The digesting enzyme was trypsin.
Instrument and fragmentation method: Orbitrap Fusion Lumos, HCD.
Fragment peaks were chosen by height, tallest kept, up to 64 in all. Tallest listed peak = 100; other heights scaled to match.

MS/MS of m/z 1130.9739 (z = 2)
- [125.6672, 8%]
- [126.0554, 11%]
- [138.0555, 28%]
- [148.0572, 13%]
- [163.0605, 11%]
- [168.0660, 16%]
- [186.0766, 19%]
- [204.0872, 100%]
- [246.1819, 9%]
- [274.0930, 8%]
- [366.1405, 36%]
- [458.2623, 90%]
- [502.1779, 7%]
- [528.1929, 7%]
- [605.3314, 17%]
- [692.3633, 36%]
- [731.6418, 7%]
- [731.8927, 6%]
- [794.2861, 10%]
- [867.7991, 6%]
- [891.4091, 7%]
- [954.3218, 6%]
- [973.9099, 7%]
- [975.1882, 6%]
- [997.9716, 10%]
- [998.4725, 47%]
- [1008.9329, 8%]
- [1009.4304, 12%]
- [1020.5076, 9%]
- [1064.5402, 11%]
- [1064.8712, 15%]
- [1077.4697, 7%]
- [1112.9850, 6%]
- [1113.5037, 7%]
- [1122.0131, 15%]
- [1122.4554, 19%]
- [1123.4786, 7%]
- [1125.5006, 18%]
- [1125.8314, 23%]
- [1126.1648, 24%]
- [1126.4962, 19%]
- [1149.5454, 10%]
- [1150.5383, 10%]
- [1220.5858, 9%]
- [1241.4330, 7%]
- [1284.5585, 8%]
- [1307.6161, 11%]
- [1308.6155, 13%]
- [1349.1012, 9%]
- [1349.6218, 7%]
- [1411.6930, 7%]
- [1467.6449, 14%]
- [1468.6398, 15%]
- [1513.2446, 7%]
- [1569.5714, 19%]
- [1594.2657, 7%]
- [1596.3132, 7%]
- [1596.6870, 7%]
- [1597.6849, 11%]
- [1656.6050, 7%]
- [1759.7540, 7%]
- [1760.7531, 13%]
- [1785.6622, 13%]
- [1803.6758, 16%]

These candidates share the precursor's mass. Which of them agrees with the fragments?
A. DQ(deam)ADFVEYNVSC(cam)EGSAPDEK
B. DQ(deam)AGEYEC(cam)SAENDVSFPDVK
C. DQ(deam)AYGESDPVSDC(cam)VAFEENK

Answer: B (DQ(deam)AGEYEC(cam)SAENDVSFPDVK). The number of matched b and y ions is 1 for A, 19 for B and 2 for C.

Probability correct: 0.95
Peak identities: y2 246.1819; y4 458.2623; y5 605.3314; y6 692.3633; y9 1020.5076; y10 1149.5454; y11 1220.5858; y12 1307.6161; y13 1467.6449; y14 1596.6870; y15 1759.7540; y18++ 1008.9329; b5 502.1779; b7 794.2861; b8 954.3218; b11 1241.4330; b14 1569.5714; b15 1656.6050; b16 1803.6758; b16-H2O 1785.6622; prec-NH3++ 1122.4554; y18++ M+1 1009.4304; y12 M+1 1308.6155; y13 M+1 1468.6398; y14 M+1 1597.6849; y15 M+1 1760.7531